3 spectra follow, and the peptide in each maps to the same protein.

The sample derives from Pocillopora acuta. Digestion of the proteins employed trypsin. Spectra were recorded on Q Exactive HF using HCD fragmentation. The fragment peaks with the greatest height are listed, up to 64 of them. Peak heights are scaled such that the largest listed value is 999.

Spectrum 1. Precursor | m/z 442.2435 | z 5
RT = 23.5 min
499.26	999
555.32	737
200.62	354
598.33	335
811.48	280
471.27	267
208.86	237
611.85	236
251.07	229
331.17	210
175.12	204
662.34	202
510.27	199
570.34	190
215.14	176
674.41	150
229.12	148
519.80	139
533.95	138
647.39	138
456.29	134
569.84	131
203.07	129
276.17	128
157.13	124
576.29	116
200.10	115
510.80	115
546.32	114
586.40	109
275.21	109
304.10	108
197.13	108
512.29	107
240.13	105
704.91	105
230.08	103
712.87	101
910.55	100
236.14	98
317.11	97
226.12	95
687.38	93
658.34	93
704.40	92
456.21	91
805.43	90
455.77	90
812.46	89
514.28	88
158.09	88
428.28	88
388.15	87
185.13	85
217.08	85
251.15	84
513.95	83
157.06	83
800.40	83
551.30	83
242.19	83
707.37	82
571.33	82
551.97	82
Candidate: SRSPAVSDNALAQVHSAIQKK (secure)
Identified fragments: y2+ +KK at 275.21; y6+ at 674.41; y7+ +H at 811.48; y8+ +V at 910.55; y8++ at 455.77; y9++ +Q at 519.80; y10++ +A at 555.32; y12++ +AL at 647.39; y13++ +N at 704.40; y15++ +SD at 805.43; b3+ +SRS at 331.17; b5+ +PA at 499.26; b6+ +V at 598.33; b8+ +SD at 800.40; y9-H2O++ at 510.80; y10-H2O++ at 546.32; b12-H2O++ at 576.29; a5+ at 471.27; SDN internal at 317.11; SDNA internal at 388.15

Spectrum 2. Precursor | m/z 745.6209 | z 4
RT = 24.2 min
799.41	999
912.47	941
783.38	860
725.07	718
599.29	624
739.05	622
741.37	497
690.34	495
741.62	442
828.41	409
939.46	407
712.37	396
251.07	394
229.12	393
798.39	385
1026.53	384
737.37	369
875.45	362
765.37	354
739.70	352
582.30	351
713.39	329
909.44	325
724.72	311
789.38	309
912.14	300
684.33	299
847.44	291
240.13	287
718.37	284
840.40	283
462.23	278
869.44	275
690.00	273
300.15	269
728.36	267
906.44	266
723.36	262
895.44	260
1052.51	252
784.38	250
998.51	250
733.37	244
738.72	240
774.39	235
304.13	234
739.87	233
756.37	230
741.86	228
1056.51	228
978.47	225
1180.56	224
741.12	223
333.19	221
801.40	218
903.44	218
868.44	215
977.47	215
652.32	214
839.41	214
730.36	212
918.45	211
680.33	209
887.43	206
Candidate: VEQEKVDLDTEKSSLDHNLSIHEASR (secure)
Identified fragments: y3+ +ASR at 333.19; y4+ +E at 462.23; y5+ +H at 599.29; y5++ at 300.15; y6+ +I at 712.37; y7+ +S at 799.41; y9+ +NL at 1026.53; y10++ +H at 582.30; y13++ +SLD at 739.87; y14++ +S at 783.38; y15++ +K at 847.44; y18+++ +DTE at 680.33; y20+++ +DL at 756.37; y21+++ +V at 789.38; b2+ +VE at 229.12; b6+ at 713.39; b7+ +D at 828.41; b9+ +LD at 1056.51; b17++ at 977.47; b18+++ +N at 690.00; y14-H2O++ at 774.39; y16-NH3++ at 903.44; precursor-H2O++++ at 741.12; precursor-NH3++++ at 741.37; b18+++ isotope at 690.34; precursor-NH3++++ isotope at 741.62

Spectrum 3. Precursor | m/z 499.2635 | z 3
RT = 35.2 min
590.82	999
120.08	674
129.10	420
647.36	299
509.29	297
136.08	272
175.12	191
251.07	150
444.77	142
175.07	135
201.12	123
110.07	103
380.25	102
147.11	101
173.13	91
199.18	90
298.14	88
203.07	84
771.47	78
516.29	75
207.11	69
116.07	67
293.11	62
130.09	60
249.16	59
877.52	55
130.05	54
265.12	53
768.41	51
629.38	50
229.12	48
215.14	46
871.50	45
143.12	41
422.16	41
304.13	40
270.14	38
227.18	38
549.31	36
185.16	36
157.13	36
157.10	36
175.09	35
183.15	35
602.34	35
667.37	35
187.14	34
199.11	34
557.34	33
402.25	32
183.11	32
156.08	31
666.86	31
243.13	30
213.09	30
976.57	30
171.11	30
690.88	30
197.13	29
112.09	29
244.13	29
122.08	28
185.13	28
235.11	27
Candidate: DSIYEELLTTRR (secure)
Identified fragments: y1+ +R at 175.12; y6++ at 380.25; y7++ +E at 444.77; y8++ +E at 509.29; y9++ +Y at 590.82; y10++ +I at 647.36; y11++ +S at 690.88; b2+ +DS at 203.07; y4-NH3+ at 516.29; y5-NH3+ at 629.38; y7-NH3+ at 871.50; b3-H2O+ at 298.14; a2+ at 175.07; SI-CO internal at 173.13; SI-H2O internal at 183.11; LT-CO internal at 187.14; LT-H2O internal at 197.13; LL-CO internal at 199.18; SI internal at 201.12; LT internal at 215.14; LL internal at 227.18; EL internal at 243.13; YE-CO internal at 265.12; YE internal at 293.11; YEE internal at 422.16; R-NH3 immonium at 112.09; Y immonium at 136.08

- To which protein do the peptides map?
  Rootletin-like coiled-coil domain-containing protein (pdam_00009995, A0A3M6V0K0, Pocillopora damicornis).